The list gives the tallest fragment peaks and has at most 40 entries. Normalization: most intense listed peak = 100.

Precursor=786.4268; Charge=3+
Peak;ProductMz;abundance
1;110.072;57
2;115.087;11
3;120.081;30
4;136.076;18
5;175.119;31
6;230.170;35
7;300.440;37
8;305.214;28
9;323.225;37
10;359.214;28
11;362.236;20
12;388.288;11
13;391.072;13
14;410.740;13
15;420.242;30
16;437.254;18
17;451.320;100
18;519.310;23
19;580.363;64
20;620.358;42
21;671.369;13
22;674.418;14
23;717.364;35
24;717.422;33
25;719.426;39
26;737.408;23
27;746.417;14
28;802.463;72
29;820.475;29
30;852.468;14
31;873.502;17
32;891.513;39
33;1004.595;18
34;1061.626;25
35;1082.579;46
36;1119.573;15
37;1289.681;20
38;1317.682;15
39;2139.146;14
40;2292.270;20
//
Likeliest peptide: [TMTpro]-DVTVTAIGIGDM[Oxidation]FHEK[TMTpro]
ID confidence: 0.99
Cleavages seen: 11 of 15
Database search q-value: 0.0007
Protein match: Collagen alpha-2(VI) chain (COL6A2, P12110)
Precursor neutral mass: 2356.259 Da
Residues whose order the peaks leave open: I9-F13
Interpreted peaks:
- 110.072: Imm-H
- 120.081: Imm-F
- 305.214: tag ion
- 359.214: y3++
- 420.242: b1
- 451.320: y1
- 519.310: b2
- 580.363: y2
- 620.358: b3
- 717.422: y3
- 719.426: b4
- 802.463: b5-H2O
- 820.475: b5
- 873.502: b6-H2O
- 891.513: b6
- 1004.595: b7
- 1061.626: b8
- 1119.573: y7-CH4SO
- 1289.681: y9-CH4SO

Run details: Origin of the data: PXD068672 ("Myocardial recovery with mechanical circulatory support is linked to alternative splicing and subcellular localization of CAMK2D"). The origin of the sample is Homo sapiens. Sample conditions: material: left ventricular myocardium. Protease used: trypsin. Note that the instrument was Q Exactive HF-X. Charge deconvolution was applied to those fragments whose charge was readable.